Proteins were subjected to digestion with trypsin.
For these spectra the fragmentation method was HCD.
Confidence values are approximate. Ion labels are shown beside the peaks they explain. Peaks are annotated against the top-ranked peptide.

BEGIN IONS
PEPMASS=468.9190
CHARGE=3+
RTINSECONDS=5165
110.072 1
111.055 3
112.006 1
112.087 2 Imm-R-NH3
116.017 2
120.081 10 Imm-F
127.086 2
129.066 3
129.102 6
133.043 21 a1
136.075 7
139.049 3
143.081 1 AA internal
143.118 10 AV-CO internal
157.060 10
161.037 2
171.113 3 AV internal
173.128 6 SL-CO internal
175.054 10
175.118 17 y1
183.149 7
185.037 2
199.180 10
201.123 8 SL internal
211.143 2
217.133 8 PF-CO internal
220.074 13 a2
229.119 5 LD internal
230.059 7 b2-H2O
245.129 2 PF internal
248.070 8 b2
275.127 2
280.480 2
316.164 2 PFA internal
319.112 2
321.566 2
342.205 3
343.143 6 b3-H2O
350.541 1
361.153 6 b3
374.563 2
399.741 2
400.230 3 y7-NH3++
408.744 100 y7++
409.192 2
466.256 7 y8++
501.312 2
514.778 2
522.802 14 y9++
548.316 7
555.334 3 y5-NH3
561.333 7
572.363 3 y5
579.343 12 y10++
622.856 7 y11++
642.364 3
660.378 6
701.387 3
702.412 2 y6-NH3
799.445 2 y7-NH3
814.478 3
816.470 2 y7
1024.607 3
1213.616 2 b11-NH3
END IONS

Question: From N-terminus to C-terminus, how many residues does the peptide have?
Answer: Residues: 12.

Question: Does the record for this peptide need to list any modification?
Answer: Yes, as follows: carbamidomethylation on C1.

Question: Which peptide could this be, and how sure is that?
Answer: C[Carbamidomethyl]SLLDPFAAVRR, 0.99